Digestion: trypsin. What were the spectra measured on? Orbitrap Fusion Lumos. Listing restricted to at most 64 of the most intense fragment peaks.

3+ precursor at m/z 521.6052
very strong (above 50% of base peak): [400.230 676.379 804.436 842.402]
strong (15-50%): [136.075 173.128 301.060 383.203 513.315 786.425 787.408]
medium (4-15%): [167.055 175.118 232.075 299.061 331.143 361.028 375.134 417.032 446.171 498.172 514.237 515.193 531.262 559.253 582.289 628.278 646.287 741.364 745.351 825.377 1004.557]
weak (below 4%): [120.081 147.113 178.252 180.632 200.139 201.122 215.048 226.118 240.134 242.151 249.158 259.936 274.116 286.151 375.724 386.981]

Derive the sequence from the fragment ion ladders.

The precursor m/z of 521.6052 at charge 3+ translates to a neutral mass of 1561.794 Da.

y ions, from the C-terminus, starting at water plus a proton (19.018):
y1 175.118: +156.100 = R
y3 400.230: +225.112 = a gap that may be P + Q (this step gives no order)
y4 513.315: +113.085 = L/I
y5 676.379: +163.064 = Y
y6 804.436: +128.057 = Q
y8 1004.557: +200.121 = a gap that may be L/I + S, or T + V (this step gives no order)
Subtracting the last y ion from MH+: 558.24 = unidentified residues

The b series is read from the N-terminus and starts from a proton (1.007):
b2 232.075: +231.068 = a gap that may be A + C(+57.02) (this step gives no order)
b3 331.143: +99.068 = V
b4 446.171: +115.028 = D
b5 559.253: +113.082 = L/I
b6 646.287: +87.034 = S

Given the precursor mass, the b ion at 646.287 and the y ion at 804.436 break bonds that are 113.09 apart: L/I

Together the steps give <231.068>VDLSLQYL<225.112>R, with each open stretch written as its mass. Leu and Ile weigh the same, so both are written L.

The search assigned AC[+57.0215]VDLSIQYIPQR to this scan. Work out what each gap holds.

- AC[+57.0215]: calculated 231.068, observed 231.068
- PQ: calculated 225.111, observed 225.112
Total: 1561.792 Da calculated, 1561.794 Da from the precursor.

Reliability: 0.99
Matched peaks:
136.075,immonium Y
173.128,LS-28 internal
175.118,y1
201.122,LS internal
226.118,PQ internal
232.075,b2
242.151,IQ internal
286.151,y2-17
331.143,b3
375.134,C[+57.0215]VD internal
383.203,y3-17
400.230,y3
446.171,b4
513.315,y4
531.262,a5
559.253,b5
628.278,b6-18
646.287,b6
676.379,y5
741.364,b7-18
787.408,y6-17
804.436,y6
1004.557,y8